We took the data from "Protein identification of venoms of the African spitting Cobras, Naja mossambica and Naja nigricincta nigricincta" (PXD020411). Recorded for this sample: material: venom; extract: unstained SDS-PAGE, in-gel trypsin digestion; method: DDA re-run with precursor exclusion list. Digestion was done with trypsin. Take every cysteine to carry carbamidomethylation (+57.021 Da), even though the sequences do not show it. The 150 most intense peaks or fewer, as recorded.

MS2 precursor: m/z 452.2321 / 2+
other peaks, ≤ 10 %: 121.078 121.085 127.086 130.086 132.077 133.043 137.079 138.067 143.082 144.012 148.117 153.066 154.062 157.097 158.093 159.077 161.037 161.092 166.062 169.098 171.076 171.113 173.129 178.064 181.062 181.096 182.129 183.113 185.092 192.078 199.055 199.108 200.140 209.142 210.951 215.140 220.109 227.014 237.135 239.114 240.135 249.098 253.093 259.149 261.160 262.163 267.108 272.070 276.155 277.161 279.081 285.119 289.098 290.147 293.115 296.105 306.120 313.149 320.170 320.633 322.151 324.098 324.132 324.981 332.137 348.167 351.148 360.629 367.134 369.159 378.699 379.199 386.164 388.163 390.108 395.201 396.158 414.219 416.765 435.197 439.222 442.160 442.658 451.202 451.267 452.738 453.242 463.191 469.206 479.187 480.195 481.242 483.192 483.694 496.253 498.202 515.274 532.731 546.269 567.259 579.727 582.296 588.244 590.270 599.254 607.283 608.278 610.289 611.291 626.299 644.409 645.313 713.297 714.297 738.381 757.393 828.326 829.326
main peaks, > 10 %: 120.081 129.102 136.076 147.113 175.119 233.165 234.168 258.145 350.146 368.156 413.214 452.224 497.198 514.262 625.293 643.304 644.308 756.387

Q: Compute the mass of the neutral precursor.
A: Evaluating 2 × (m/z − 1.00728) gives 902.450 Da.

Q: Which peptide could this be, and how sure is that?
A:
- FIETHEK	confident

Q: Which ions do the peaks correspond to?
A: 120.081: Imm-F | 121.085: Imm-F iso1 | 129.102: y1-H2O | 130.086: y1-NH3 | 147.113: y1 | 148.117: y1 iso1 | 233.165: a2 | 234.168: a2 iso1 | 239.114: int. TH | 249.098: int. HE-H2O | 258.145: y2-H2O | 259.149: y2-H2O iso1 | 261.160: b2 | 262.163: b2 iso1 | 267.108: int. HE | 276.155: y2 | 277.161: y2 iso1 | 313.149: y5-H2O 2+ | 350.146: int. ETH-H2O | 351.148: int. ETH-H2O iso1 | 368.156: int. ETH | 369.159: int. ETH iso1 | 378.699: y6 2+ | 379.199: y6 2+ iso1 | 395.201: y3-H2O | 413.214: y3 | 414.219: y3 iso1 | 481.242: int. IETH | 496.253: y4-H2O | 497.198: int. ETHE | 498.202: int. ETHE iso1 | 514.262: y4 | 625.293: y5-H2O | 626.299: y5-H2O iso1 | 643.304: y5 | 644.308: y5 iso1 | 645.313: y5 iso2 | 738.381: y6-H2O | 756.387: y6 | 757.393: y6 iso1

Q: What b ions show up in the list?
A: b2.

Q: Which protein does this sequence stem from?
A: Albumin domain-containing protein (A0A8C6X8U0, Naja naja), residues 244 to 250; it is shared, with other genes numbering 1.